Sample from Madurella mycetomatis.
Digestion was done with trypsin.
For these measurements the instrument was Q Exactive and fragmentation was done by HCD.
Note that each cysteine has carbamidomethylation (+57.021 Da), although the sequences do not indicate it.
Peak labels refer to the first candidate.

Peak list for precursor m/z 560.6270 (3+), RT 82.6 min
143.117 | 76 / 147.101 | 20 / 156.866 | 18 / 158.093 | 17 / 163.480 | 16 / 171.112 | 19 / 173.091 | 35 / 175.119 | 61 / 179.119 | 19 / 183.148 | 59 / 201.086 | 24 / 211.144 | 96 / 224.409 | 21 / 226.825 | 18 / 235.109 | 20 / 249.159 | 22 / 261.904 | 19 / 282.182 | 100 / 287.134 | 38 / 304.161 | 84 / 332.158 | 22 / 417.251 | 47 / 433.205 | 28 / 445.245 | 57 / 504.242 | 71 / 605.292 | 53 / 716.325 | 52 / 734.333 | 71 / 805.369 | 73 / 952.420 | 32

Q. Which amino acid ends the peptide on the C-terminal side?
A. Arginine, written R.

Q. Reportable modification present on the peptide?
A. Modifications to report: none.

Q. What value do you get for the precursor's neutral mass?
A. 1678.859 Da, which is the difference m/z − 1.00728 multiplied by 3.

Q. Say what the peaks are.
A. 282.182 (internal PLA), 211.144 (internal LP), 304.161 (y2), 143.117 (a2), 805.369 (y7), 504.242 (y4), 734.333 (y6), 175.119 (y1), 183.148 (internal LP-CO), 445.245 (internal PLAY), 605.292 (y5), 716.325 (y6-H2O), 287.134 (y2-NH3), 173.091 (internal TA), 433.205 (y3), 201.086 (internal AE), 235.109 (internal AY), 171.112 (b2), 158.093 (y1-NH3)

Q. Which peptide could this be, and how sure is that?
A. GLPLAYIFAETAEER
Conf.: firm, 99%